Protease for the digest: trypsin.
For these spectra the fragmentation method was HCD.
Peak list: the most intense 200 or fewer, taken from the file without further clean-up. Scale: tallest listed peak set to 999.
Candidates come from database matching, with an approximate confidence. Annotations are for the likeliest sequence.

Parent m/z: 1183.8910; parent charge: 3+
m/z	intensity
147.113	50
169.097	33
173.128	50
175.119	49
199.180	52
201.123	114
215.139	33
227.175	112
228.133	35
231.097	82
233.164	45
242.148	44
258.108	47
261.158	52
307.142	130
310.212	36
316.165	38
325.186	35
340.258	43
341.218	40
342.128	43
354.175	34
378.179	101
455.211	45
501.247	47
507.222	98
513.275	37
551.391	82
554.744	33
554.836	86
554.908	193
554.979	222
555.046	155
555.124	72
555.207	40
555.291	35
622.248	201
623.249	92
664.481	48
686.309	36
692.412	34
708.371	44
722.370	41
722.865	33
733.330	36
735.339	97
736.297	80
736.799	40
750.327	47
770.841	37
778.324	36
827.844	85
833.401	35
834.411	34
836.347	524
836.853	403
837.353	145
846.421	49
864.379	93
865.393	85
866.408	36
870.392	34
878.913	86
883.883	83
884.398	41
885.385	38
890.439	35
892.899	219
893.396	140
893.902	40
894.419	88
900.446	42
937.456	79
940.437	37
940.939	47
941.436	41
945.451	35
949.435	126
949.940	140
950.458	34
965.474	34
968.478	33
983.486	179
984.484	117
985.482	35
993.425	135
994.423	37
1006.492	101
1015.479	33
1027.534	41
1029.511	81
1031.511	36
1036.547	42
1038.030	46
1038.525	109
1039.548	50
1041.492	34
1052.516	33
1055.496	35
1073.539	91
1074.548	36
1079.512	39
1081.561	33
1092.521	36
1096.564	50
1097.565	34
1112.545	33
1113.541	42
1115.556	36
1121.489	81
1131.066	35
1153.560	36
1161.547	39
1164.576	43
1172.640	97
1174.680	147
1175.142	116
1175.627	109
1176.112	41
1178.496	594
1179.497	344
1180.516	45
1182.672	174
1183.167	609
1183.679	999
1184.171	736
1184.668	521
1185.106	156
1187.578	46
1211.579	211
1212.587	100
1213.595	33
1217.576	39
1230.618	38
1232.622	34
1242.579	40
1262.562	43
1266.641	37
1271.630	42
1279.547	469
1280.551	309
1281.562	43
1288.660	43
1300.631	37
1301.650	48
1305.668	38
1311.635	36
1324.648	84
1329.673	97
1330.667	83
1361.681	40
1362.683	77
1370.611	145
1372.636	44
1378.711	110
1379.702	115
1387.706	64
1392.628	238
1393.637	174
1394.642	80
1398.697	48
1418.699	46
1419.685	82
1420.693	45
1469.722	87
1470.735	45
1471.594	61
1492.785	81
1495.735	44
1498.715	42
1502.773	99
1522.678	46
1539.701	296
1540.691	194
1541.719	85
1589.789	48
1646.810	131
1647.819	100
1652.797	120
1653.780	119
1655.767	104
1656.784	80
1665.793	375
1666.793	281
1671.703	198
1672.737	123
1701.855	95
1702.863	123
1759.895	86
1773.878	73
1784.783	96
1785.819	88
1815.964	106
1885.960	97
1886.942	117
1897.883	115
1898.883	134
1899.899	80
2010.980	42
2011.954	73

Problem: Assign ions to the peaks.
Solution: 147.11 -> y1+, 307.14 -> y2+, 378.18 -> y3+, 507.22 -> y4+, 622.25 -> y5+, 735.34 -> y6+, 864.38 -> y7+, 993.43 -> y8+, 1121.49 -> y9+, 1178.50 -> y10+, 1279.55 -> y11+, 1392.63 -> y12+, 1539.70 -> y13+, 1652.80 -> y14+, 201.12 -> b2+, 692.41 -> b6+, 983.49 -> b8+, 1112.55 -> b9+, 1370.61 -> b11+, 750.33 -> b12++, 1671.70 -> b14+, 836.35 -> b14++, 1784.78 -> b15+, 892.90 -> b15++, 1897.88 -> b16+, 949.44 -> b16++, 2010.98 -> b17+, 1079.51 -> b18++, 1522.68 -> y13-NH3+, 965.47 -> b8-H2O+, 827.84 -> b14-NH3++, 883.88 -> b15-H2O++, 884.40 -> b15-NH3++, 940.44 -> b16-H2O++, 940.94 -> b16-NH3++, 173.13 -> a2+, 199.18 -> internal LL-CO, 215.14 -> internal LT, 227.18 -> internal LL, 233.16 -> internal LF-CO, 242.15 -> internal IQ, 258.11 -> internal QE, 261.16 -> internal LF, 340.26 -> internal LLL, 341.22 -> internal VIQ, 623.25 -> y5+ M+1, 836.85 -> b14++ M+1, 837.35 -> b14++ M+2, 893.40 -> b15++ M+1, 893.90 -> b15++ M+2, 941.44 -> b16-NH3++ M+1, 949.94 -> b16++ M+1, 984.48 -> b8+ M+1, 985.48 -> b8+ M+2, 994.42 -> y8+ M+1, 1113.54 -> b9+ M+1, 1179.50 -> y10+ M+1, 1280.55 -> y11+ M+1, 1281.56 -> y11+ M+2, 1393.64 -> y12+ M+1, 1394.64 -> y12+ M+2, 1898.88 -> b16+ M+1, 1899.90 -> b16+ M+2

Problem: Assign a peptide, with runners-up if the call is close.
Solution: TVIQIHMC[Carbamidomethyl]EEEEGDLLLFLTGQEEIDEAC[Carbamidomethyl]K (prob. 0.99)